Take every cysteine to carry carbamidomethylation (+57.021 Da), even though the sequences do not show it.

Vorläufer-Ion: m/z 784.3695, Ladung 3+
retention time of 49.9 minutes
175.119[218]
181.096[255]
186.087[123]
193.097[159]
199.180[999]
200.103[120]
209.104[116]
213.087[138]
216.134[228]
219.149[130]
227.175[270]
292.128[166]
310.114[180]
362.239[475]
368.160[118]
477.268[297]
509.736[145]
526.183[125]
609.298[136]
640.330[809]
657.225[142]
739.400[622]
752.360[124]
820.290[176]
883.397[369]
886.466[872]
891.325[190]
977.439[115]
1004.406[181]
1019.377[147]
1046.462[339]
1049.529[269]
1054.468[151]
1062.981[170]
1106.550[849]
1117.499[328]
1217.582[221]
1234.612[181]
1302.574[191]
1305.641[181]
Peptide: IIGDHTDMYAQGYFVYDSKK, 0.99
PTMs: none | Formula: C107H155N25O33S | Monoisotopic mass: 2350.0940 Da | Mass error: -3.1 ppm | Share of listed intensity explained: 75% | Bonds covered: 12 of 19 | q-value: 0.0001 | Observed mass: 2350.087 Da
Fragment ions: y3 362.239, y4 477.268, y5 640.330, y6 739.400, y7 886.466, y8 1049.529, y9 1106.550, y10 1234.612, y11 1305.641, b2 227.175, b7 752.360, b8 883.397, b9 1046.462, b10 1117.499, b12 1302.574, y10-17 1217.582, y10-17(2+) 609.298, a2 199.180, internal QG 186.087, internal AQ 200.103, internal SK 216.134, internal GDH 310.114, internal GYF 368.160

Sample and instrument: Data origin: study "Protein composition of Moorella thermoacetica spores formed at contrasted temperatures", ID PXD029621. Sample organism: Moorella thermoacetica ATCC 39073. Recorded for this sample: strain: ATCC 39073; material: spores; treatment: sporulation at 55 °C; medium: meat liver agar; extract: total spore protein extract. Enzyme: trypsin. Data were collected with HCD fragmentation on Exactive Plus.